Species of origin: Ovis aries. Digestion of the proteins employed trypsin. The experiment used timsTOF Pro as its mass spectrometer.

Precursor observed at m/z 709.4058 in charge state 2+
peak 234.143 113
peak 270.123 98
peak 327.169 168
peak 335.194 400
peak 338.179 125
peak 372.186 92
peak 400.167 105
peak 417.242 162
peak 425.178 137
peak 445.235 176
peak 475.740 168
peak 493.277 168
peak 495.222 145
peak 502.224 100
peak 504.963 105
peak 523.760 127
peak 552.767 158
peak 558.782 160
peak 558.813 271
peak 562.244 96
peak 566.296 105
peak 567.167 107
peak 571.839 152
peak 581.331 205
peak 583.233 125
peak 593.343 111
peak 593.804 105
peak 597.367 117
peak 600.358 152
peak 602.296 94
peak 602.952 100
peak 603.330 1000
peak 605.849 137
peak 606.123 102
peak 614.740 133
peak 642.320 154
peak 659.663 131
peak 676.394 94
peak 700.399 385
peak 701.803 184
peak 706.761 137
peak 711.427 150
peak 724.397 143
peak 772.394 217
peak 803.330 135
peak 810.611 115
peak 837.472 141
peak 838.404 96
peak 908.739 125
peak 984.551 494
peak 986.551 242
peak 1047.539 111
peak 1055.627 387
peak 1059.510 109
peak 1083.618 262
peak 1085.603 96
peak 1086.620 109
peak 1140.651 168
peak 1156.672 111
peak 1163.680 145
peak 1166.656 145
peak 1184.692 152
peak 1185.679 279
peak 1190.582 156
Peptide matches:
1) LVPREELFVTSK (99%)
Modified residues: none; Intensity explained: 38%; Backbone bonds with an ion: 6 of 11; Measured neutral mass: 1416.797 Da; Order taken from the database: L1-V2, P3-E6, S11-K12
Annotation: 234.143 = y2+; 335.194 = y3+; 581.331 = y5+; 603.330 = y10++; 724.397 = b6+; 837.472 = b7+; 984.551 = b8+; 1083.618 = b9+; 417.242 = y4-NH3+; 676.394 = y6-H2O+; 1166.656 = b10-H2O+; 1055.627 = a9+; 700.399 = parent-H2O++; 772.394 = int. PREELF